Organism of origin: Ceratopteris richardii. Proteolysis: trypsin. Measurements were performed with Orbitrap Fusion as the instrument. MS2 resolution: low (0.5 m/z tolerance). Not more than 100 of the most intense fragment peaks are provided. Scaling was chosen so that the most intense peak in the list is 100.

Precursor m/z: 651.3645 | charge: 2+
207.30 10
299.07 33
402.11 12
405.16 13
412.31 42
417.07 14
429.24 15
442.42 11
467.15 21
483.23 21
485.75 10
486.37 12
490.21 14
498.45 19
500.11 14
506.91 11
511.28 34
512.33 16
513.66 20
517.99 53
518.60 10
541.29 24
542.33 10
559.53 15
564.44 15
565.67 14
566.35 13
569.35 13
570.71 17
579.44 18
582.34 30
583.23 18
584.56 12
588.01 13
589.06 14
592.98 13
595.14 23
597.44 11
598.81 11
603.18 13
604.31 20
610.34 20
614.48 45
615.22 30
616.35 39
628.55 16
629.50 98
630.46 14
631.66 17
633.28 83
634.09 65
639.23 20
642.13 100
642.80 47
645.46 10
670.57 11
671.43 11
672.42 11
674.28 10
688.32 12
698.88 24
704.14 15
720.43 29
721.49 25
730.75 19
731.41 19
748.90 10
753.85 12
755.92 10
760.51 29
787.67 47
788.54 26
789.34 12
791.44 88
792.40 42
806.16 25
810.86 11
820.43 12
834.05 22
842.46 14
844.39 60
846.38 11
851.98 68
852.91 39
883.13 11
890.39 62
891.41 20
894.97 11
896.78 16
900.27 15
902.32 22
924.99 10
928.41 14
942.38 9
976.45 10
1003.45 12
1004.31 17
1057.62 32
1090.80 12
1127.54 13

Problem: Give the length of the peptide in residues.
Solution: Length: 12 residues.

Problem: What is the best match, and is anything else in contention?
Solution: IGQLVASDPVFR [99%]

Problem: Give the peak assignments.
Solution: 517.99 = y4 | 633.28 = y5 | 720.43 = y6 | 791.44 = y7 | 890.39 = y8 | 1003.45 = y9 | 299.07 = b3 | 412.31 = b4 | 511.28 = b5 | 582.34 = b6 | 1127.54 = b11 | 483.23 = a5 | 642.13 = p-H2O²⁺ | 512.33 = b5+i | 792.40 = y7+i | 891.41 = y8+i

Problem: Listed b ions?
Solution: b3, b4, b5, b6 and b11.